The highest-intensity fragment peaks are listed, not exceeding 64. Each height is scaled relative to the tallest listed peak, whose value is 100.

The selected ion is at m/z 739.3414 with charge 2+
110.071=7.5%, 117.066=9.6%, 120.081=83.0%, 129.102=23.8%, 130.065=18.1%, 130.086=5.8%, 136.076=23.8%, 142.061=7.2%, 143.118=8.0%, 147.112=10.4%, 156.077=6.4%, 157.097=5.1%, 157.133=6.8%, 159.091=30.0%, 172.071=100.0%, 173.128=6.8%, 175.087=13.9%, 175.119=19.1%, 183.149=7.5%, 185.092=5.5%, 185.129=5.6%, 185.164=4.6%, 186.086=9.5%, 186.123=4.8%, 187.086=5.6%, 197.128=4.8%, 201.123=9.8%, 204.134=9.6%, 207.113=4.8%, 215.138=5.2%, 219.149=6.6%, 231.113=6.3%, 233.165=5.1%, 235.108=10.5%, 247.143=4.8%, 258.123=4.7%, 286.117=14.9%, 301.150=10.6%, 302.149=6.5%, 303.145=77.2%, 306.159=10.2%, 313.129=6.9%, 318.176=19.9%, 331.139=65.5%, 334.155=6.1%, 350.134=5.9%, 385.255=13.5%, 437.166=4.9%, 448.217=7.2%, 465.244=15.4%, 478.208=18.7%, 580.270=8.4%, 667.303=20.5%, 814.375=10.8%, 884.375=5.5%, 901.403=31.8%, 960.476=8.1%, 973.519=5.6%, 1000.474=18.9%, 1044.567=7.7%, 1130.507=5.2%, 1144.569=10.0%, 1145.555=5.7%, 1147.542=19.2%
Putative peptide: (+57.02)-SWFVSFSDFNGK [0.70]; other [0.30]
Matched peaks: a1 = 117.066 | imm F = 120.081 | y1-H2O = 129.102 | y1-NH3 = 130.086 | y1 = 147.112 | imm W = 159.091 | internal NG = 172.071 | y2-H2O = 186.123 | y2 = 204.134 | internal SF-CO = 207.113 | internal FV-CO = 219.149 | internal SF = 235.108 | internal FV = 247.143 | y3-NH3 = 301.150 | a2 = 303.145 | b2-H2O = 313.129 | y3 = 318.176 | b2 = 331.139 | y6++ = 334.155 | internal FSD = 350.134 | internal SFSD = 437.166 | y4-NH3 = 448.217 | y4 = 465.244 | b3 = 478.208 | y5 = 580.270 | y6 = 667.303 | y7 = 814.375 | y8-NH3 = 884.375 | y8 = 901.403 | y9 = 1000.474 | y10-NH3 = 1130.507 | y10 = 1147.542

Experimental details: Organism(s): Phaeodactylum tricornutum. The sample: material: cells. The peptides come from proteins digested with trypsin. Tandem mass spectra were obtained on Q Exactive Plus.